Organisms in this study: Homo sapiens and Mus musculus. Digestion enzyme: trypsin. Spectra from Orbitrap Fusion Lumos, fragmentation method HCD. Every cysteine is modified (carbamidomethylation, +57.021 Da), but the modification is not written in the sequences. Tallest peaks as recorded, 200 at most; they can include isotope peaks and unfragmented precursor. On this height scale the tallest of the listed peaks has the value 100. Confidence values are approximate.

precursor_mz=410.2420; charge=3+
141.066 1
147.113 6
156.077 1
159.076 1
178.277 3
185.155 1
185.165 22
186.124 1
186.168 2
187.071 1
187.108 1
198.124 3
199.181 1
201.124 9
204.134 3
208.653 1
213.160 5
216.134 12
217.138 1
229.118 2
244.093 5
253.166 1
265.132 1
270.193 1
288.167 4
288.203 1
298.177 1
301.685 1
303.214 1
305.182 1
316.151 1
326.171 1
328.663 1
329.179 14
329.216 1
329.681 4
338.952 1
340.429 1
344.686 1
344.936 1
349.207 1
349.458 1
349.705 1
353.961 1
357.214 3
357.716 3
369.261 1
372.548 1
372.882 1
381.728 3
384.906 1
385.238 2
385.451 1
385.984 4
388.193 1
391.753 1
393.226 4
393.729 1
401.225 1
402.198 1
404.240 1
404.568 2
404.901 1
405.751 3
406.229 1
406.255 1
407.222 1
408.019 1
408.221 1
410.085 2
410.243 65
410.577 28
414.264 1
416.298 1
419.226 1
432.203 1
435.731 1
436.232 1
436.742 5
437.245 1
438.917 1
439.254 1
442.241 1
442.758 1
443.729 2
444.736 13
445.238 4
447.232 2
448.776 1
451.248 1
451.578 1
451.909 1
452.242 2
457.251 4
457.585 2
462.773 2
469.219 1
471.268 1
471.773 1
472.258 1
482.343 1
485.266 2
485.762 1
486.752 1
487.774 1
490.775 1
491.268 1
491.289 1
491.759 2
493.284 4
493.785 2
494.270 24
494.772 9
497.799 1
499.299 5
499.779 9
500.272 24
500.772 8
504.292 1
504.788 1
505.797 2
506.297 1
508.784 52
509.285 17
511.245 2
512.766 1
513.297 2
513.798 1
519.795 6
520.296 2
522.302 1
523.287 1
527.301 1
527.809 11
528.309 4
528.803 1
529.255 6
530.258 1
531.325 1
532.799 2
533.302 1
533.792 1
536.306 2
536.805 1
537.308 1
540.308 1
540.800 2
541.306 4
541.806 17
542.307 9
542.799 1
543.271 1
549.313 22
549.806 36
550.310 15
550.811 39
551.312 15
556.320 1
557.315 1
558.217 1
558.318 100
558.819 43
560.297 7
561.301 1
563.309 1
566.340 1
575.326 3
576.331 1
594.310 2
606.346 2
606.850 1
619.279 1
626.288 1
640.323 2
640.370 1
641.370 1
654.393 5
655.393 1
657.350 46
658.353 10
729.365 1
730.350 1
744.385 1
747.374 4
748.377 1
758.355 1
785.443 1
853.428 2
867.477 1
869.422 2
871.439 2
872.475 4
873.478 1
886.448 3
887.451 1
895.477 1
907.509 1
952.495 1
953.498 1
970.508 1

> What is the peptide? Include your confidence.
IVIRGDRNTGK
How sure: almost certain
Alternative assignments: none in contention

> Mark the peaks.
147.113 [y_1+ +K], 204.134 [y_2+ +G], 305.182 [y_3+ +T], 419.226 [y_4+ +N], 575.326 [y_5+ +R], 288.167 [y_5++], 747.374 [y_7+ +GD], 452.242 [y_8++ +R], 508.784 [y_9++ +I], 558.318 [y_10++ +V], 372.548 [y_10+++], 213.160 [b_2+ +IV], 482.343 [b_4+ +IR], 654.393 [b_6+ +GD], 405.751 [b_7++ +R], 462.773 [b_8++ +N], 513.297 [b_9++ +T], 541.806 [b_10++ +G], 186.124 [y_2-H2O+], 187.108 [y_2-NH3+], 402.198 [y_4-NH3+], 557.315 [y_5-H2O+], 729.365 [y_7-H2O+], 730.350 [y_7-NH3+], 886.448 [y_8-NH3+], 443.729 [y_8-NH3++], 499.779 [y_9-H2O++], 500.272 [y_9-NH3++], 549.313 [y_10-H2O++], 549.806 [y_10-NH3++], 907.509 [b_8-NH3+], 504.292 [b_9-H2O++], 532.799 [b_10-H2O++], 185.165 [a_2+], 404.240 [prec-H2O+++], 404.568 [prec-NH3+++], 410.243 [prec+++], 141.066 [int(TG-H2O)], 159.076 [int(TG)], 270.193 [int(IR)], 369.261 [int(VIR)], 442.241 [int(IRGD)], 186.168 [a_2+ iso1], 372.882 [y_10+++ iso1], 404.901 [prec-NH3+++ iso1], 406.255 [b_7++ iso1], 410.577 [prec+++ iso1], 500.772 [y_9-NH3++ iso1], 509.285 [y_9++ iso1], 513.798 [b_9++ iso1], 533.302 [b_10-H2O++ iso1], 542.307 [b_10++ iso1], 550.310 [y_10-NH3++ iso1], 558.819 [y_10++ iso1], 576.331 [y_5+ iso1], 655.393 [b_6+ iso1], 748.377 [y_7+ iso1], 887.451 [y_8-NH3+ iso1]
Further peaks fit a co-eluting peptide: GADLSKPPCRK [z=3] - 244.093 [b_3+], 303.214 [y_2+], 560.297 [y_4+], 657.350 [y_5+], 785.443 [y_6+], 872.475 [y_7+]